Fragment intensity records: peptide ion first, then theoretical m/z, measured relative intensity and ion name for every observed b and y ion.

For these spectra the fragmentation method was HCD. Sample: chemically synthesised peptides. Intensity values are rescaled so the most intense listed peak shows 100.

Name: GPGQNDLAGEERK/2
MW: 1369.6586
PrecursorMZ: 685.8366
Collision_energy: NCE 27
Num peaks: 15
147.113 15 y1
155.081 36 b2
303.214 33 y2
340.162 56 b4
454.204 30 b5
569.231 54 b6
580.289 40 y10^2
608.799 68 y11^2
618.321 88 y5
657.326 67 y12^2
689.358 91 y6
802.442 100 y7
917.469 78 y8
1031.512 93 y9
1216.592 58 y11

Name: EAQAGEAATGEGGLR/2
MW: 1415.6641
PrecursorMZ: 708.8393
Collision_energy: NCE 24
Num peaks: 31
175.119 6 y1
201.087 7 b2
288.203 2 y2
329.146 55 b3
345.224 5 y3
400.183 37 b4
402.246 24 y4
457.204 13 b5
480.741 1 y10^2
509.252 1 y11^2
531.289 9 y5
544.770 5 y12^2
586.247 25 b6
588.310 55 y6
608.799 48 y13^2
644.318 6 y14^2
657.284 22 b7
689.358 75 y7
728.321 17 b8
760.395 81 y8
829.369 10 b9
831.432 96 y9
886.390 1 b10
960.474 30 y10
1015.433 3 b11
1017.496 100 y11
1072.454 1 b12
1088.533 63 y12
1129.476 1 b13
1216.592 4 y13
1242.560 1 b14

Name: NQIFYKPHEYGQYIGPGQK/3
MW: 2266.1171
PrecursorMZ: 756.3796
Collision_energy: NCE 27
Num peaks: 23
243.109 100 b2
356.193 34 b3
429.246 12 y4
486.267 26 y5
503.261 5 b4
579.291 5 b9^2
599.351 11 y6
688.833 3 y12^2
689.333 5 b11^2
737.360 32 y13^2
753.362 5 b12^2
762.414 8 y7
801.407 18 y14^2
834.894 7 b13^2
882.939 27 y15^2
890.473 3 y8
891.472 4 b7
947.495 14 y9
956.473 97 y16^2
1013.015 82 y17^2
1110.558 15 y10
1239.600 7 y11
1473.712 21 y13

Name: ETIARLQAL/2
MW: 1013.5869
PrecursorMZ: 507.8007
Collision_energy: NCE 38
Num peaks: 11
132.102 63 y1
203.139 28 y2
231.098 10 b2
571.320 8 b5
600.383 22 y5
671.420 100 y6
684.404 10 b6
784.504 78 y7
812.462 10 b7
883.500 4 b8
885.552 8 y8

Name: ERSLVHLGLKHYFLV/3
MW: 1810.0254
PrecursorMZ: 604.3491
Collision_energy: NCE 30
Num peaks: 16
118.086 33 y1
231.170 34 y2
361.701 100 b6^2
418.243 33 b7^2
446.754 16 b8^2
486.267 10 b4
503.296 12 b9^2
545.326 23 y9^2
567.343 10 b10^2
585.336 62 b5
717.404 45 b12^2
722.394 36 b6
790.938 63 b13^2
847.480 24 b14^2
976.561 23 y8
1089.646 10 y9

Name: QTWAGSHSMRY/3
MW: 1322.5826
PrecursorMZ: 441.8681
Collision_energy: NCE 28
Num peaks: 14
182.081 12 y1
230.114 2 b2
347.160 22 y5^2
390.677 10 y6^2
419.187 65 y7^2
454.706 100 y8^2
469.223 11 y3
547.745 44 y9^2
556.255 48 y4
598.269 9 y10^2
693.314 9 y5
780.346 4 y6
837.367 16 y7
908.404 11 y8

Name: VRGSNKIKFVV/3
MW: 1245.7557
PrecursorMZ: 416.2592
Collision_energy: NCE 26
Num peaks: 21
118.086 40 y1
217.155 6 y2
256.177 3 b2
257.640 1 b5^2
303.205 2 y5^2
321.688 3 b6^2
367.252 2 y6^2
378.230 9 b7^2
400.230 6 b4
424.274 1 y7^2
442.277 16 b8^2
492.318 17 y4
514.273 19 b5
515.811 39 b9^2
565.346 100 b10^2
574.351 8 y10^2
605.402 14 y5
642.368 15 b6
733.497 1 y6
755.452 7 b7
883.547 4 b8

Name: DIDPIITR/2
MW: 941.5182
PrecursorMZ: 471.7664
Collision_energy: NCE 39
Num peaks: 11
175.119 17 y1
229.118 15 b2
276.167 9 y2
300.197 9 y5^2
344.145 2 b3
357.711 1 y6^2
389.251 25 y3
441.198 1 b4
502.335 20 y4
599.388 100 y5
714.414 17 y6